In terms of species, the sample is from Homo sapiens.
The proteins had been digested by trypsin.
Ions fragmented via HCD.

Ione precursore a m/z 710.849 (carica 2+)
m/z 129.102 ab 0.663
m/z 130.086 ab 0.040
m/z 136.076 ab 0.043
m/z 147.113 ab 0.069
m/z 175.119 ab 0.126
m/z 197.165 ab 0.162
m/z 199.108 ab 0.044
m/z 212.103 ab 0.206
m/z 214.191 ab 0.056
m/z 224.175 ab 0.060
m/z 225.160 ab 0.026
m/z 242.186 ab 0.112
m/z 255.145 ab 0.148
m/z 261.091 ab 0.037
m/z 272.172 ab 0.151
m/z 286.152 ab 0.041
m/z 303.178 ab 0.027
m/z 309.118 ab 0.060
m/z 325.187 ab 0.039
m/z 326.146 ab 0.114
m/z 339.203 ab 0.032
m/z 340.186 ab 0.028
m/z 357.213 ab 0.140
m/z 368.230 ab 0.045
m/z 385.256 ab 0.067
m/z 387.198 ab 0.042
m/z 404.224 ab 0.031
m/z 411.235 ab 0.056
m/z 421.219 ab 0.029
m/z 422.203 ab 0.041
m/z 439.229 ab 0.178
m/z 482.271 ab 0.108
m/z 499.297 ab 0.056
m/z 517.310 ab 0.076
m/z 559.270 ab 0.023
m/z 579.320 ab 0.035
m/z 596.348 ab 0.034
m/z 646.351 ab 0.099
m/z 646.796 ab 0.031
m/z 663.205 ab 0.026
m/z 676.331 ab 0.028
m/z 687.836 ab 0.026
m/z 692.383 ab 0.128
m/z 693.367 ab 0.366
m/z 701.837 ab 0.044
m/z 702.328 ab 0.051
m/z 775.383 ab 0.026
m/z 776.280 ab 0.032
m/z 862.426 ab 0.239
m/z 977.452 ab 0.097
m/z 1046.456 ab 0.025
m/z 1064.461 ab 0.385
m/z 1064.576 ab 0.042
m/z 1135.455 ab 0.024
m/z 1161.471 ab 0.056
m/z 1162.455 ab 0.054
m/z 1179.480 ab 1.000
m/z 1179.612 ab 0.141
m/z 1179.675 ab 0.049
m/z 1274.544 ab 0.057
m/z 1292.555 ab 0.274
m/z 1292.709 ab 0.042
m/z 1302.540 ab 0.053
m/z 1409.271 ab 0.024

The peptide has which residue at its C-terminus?
Residue: arginine (R).

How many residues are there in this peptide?
It contains 12 residues.

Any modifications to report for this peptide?
Yes, as follows: deamidation on N3.

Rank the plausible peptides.
KIN[Deamidated]SDSEELTQR, probability 0.99

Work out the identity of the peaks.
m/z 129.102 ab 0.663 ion ?
m/z 130.086 ab 0.040 ion ?
m/z 136.076 ab 0.043 ion ?
m/z 147.113 ab 0.069 ion ?
m/z 175.119 ab 0.126 ion y1+
m/z 197.165 ab 0.162 ion ?
m/z 199.108 ab 0.044 ion ?
m/z 212.103 ab 0.206 ion ?
m/z 214.191 ab 0.056 ion a2+
m/z 224.175 ab 0.060 ion b2-H2O+
m/z 225.160 ab 0.026 ion b2-NH3+
m/z 242.186 ab 0.112 ion b2+
m/z 255.145 ab 0.148 ion ?
m/z 261.091 ab 0.037 ion ?
m/z 272.172 ab 0.151 ion ?
m/z 286.152 ab 0.041 ion y2-NH3+
m/z 303.178 ab 0.027 ion y2+
m/z 309.118 ab 0.060 ion ?
m/z 325.187 ab 0.039 ion ?
m/z 326.146 ab 0.114 ion ?
m/z 339.203 ab 0.032 ion b3-H2O+
m/z 340.186 ab 0.028 ion b3-NH3+
m/z 357.213 ab 0.140 ion b3+
m/z 368.230 ab 0.045 ion ?
m/z 385.256 ab 0.067 ion ?
m/z 387.198 ab 0.042 ion y3-NH3+
m/z 404.224 ab 0.031 ion y3+
m/z 411.235 ab 0.056 ion ?
m/z 421.219 ab 0.029 ion ?
m/z 422.203 ab 0.041 ion ?
m/z 439.229 ab 0.178 ion ?
m/z 482.271 ab 0.108 ion ?
m/z 499.297 ab 0.056 ion y4-H2O+
m/z 517.310 ab 0.076 ion y4+
m/z 559.270 ab 0.023 ion b5+
m/z 579.320 ab 0.035 ion ?
m/z 596.348 ab 0.034 ion ?
m/z 646.351 ab 0.099 ion y5+
m/z 646.796 ab 0.031 ion y11++
m/z 663.205 ab 0.026 ion ?
m/z 676.331 ab 0.028 ion ?
m/z 687.836 ab 0.026 ion ?
m/z 692.383 ab 0.128 ion ?
m/z 693.367 ab 0.366 ion ?
m/z 701.837 ab 0.044 ion p-H2O++
m/z 702.328 ab 0.051 ion p-NH3++
m/z 775.383 ab 0.026 ion ?
m/z 776.280 ab 0.032 ion ?
m/z 862.426 ab 0.239 ion y7+
m/z 977.452 ab 0.097 ion y8+
m/z 1046.456 ab 0.025 ion ?
m/z 1064.461 ab 0.385 ion ?
m/z 1064.576 ab 0.042 ion ?
m/z 1135.455 ab 0.024 ion ?
m/z 1161.471 ab 0.056 ion ?
m/z 1162.455 ab 0.054 ion ?
m/z 1179.480 ab 1.000 ion ?
m/z 1179.612 ab 0.141 ion ?
m/z 1179.675 ab 0.049 ion ?
m/z 1274.544 ab 0.057 ion ?
m/z 1292.555 ab 0.274 ion ?
m/z 1292.709 ab 0.042 ion ?
m/z 1302.540 ab 0.053 ion ?
m/z 1409.271 ab 0.024 ion ?

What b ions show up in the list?
b2, b3 and b5.

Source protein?
Utrophin (UTRN, P46939), residues 609 to 620.